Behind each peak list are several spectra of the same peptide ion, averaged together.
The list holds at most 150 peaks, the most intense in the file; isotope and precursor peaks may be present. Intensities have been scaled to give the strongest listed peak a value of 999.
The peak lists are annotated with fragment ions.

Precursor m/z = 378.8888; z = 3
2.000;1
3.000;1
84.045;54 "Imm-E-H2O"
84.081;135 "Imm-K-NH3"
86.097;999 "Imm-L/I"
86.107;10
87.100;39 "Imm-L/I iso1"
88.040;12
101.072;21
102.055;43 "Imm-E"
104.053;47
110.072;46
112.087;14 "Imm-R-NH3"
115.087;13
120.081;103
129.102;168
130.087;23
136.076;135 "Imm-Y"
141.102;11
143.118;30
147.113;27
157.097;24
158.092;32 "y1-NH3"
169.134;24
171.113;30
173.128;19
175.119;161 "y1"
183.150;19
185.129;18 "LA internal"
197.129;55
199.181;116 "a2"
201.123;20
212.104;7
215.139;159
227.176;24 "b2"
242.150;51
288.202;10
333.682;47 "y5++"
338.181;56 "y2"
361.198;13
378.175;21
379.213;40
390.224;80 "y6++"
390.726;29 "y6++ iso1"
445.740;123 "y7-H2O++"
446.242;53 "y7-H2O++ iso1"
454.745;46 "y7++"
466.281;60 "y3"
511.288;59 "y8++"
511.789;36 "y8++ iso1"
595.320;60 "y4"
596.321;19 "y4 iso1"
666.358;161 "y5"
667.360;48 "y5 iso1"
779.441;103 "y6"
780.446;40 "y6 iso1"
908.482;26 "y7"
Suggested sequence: LLELAEKYR
Chance of being right: 0.99
Monoisotopic mass: 1133.6445 Da | Share of listed intensity explained: 74% | Cleavages seen: 8 of 8 | From protein: Methionine synthase (metH, P13009) | Position in protein: 631-639 | Species: Escherichia coli

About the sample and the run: The analysed material came from Escherichia coli. Fragmentation technique: HCD.